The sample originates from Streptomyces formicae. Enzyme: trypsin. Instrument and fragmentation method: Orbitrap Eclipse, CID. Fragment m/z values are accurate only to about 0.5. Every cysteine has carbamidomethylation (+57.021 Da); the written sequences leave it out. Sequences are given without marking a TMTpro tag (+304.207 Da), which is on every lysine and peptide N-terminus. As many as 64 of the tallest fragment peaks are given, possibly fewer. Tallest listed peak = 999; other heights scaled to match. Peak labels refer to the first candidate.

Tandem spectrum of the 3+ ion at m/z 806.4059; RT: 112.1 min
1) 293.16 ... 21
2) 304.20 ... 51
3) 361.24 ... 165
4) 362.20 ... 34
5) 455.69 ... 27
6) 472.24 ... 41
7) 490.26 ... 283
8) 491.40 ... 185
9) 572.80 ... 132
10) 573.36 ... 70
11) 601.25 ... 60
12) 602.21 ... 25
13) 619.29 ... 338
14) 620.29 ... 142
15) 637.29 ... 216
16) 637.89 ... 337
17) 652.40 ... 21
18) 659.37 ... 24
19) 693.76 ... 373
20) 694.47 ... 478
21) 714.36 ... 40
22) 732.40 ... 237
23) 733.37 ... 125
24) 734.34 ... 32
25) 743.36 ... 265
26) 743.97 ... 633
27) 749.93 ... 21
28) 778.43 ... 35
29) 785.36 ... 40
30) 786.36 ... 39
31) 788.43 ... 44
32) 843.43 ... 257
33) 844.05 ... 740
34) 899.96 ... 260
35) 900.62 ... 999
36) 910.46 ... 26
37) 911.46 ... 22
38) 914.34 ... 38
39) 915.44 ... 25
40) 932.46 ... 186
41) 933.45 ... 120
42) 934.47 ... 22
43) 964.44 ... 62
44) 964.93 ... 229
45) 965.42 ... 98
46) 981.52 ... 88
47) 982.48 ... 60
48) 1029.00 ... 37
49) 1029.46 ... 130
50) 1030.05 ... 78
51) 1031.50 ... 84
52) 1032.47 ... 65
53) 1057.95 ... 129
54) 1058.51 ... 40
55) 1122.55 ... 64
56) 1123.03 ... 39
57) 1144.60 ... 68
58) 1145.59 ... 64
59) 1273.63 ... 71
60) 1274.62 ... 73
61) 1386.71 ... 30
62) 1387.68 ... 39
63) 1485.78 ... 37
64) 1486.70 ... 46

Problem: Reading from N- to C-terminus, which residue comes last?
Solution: Arginine (R)

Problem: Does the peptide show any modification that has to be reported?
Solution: No.

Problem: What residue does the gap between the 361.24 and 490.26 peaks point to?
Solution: Observed 129.02, residue mass 129.04, matched to glutamate (E).

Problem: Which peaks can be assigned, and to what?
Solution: 304.20 (y2 +ER), 361.24 (y3 +G), 490.26 (y4 +E), 619.29 (y5 +E), 732.40 (y6 +I), 932.46 (y8 +EA), 1031.50 (y9 +V), 572.80 (y10++ +L), 637.29 (y11++ +E), 652.40 (b3 +YAI), 910.46 (b5 +EE), 981.52 (b6 +A), 1386.71 (b9 +YEL), 693.76 (b9++), 1485.78 (b10 +V), 743.36 (b10++), 843.43 (b12++ +EA), 899.96 (b13++ +I), 964.93 (b14++ +E), 1029.46 (b15++ +E), 1057.95 (b16++ +G), 472.24 (y4-H2O), 601.25 (y5-H2O), 714.36 (y6-H2O), 785.36 (y7-H2O), 362.20 (y3 isotope), 602.21 (y5-H2O isotope), 620.29 (y5 isotope), 733.37 (y6 isotope), 933.45 (y8 isotope), 982.48 (b6 isotope), 1032.47 (y9 isotope)

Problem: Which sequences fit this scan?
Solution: YAIEEAYELVEAIEEGER
How sure: 99%

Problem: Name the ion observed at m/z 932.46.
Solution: m/z 932.46 is identified as y8, representing the last 8 residues (EAIEEGER), charge 1+.

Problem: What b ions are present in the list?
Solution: b3, b5, b6, b9, b10, b12, b13, b14, b15 and b16.

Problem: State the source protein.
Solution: Nucleoside triphosphate pyrophosphohydrolase MazG (KY5_3298c, A0A291Q9W7), residues 163 to 180.